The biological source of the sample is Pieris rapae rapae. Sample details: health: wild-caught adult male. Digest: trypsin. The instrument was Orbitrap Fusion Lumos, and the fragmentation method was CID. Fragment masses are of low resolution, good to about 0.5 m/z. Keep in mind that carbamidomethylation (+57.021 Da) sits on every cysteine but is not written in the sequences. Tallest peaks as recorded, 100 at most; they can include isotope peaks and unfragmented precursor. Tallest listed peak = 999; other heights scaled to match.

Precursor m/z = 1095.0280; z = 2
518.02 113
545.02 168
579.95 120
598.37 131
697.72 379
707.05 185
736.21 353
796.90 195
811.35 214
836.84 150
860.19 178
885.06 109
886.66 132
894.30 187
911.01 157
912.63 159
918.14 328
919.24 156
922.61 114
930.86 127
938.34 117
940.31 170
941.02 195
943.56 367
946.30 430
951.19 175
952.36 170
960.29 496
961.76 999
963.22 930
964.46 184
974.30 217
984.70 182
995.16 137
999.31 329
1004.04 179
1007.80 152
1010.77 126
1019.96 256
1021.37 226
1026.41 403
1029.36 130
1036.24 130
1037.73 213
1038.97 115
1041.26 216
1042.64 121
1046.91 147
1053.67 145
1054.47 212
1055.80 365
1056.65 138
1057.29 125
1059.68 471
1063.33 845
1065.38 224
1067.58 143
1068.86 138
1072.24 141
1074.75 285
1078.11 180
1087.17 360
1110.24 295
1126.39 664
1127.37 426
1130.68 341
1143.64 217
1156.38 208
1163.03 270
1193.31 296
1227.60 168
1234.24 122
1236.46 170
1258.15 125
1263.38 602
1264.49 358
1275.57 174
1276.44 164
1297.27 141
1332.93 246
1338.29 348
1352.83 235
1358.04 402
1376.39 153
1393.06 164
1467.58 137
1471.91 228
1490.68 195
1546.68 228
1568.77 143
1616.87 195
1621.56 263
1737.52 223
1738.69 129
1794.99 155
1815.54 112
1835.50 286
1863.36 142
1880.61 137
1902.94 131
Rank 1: ANIGPDMNLHYNLNGIYNR
Certainty: secure, 99%
Modified residues: none
Elemental formula: C95H145N29O29S
Monoisotopic mass: 2188.0484 Da
Bond coverage: 7 of 18
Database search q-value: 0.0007
Precursor neutral mass: 2188.041 Da
Order taken from the database: N2-D6, N8-L9, N12-L13, N14-R19
Fragment matches: 963.22 y8+, 1063.33 b10+, 1126.39 y9+, 1263.38 y10+, 1059.68 y18++, 946.30 y16++ or y8-NH3+, 1127.37 y9+ M+1, 1264.49 y10+ M+1, 736.21 y6+, 1621.56 y13+, 811.35 y13++, 1490.68 y12+